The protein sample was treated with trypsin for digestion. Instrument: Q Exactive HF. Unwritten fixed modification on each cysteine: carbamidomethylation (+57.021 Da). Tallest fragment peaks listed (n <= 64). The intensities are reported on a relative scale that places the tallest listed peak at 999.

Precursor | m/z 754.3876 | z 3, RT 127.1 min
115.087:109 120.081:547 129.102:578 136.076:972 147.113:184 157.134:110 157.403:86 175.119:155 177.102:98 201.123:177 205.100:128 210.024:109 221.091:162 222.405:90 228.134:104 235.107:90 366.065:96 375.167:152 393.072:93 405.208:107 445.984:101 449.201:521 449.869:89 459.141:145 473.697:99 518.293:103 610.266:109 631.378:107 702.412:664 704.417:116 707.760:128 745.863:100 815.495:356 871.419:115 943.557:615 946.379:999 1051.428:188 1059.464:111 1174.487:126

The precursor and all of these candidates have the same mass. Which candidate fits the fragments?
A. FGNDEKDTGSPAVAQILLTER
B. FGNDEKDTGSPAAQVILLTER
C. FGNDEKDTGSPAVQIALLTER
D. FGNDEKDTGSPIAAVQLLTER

The answer is C. A count of matched b and y ions gives 8 for A, 7 for B, 10 for C and 6 for D.

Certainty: almost certain, 99%
Assignments:
| m/z | ion |
|---|---|
| 946.379 | b9-H2O |
| 702.412 | y6 |
| 943.557 | y8 |
| 120.081 | Imm-F |
| 815.495 | y7 |
| 1051.428 | b10 |
| 175.119 | y1 |
| 205.100 | b2 |
| 610.266 | b12^2 |
| 405.208 | y3 |
| 631.378 | y5 |
| 228.134 | internal-VQ |
| 518.293 | y4 |
| 473.697 | b9-H2O^2 |
| 177.102 | a2 |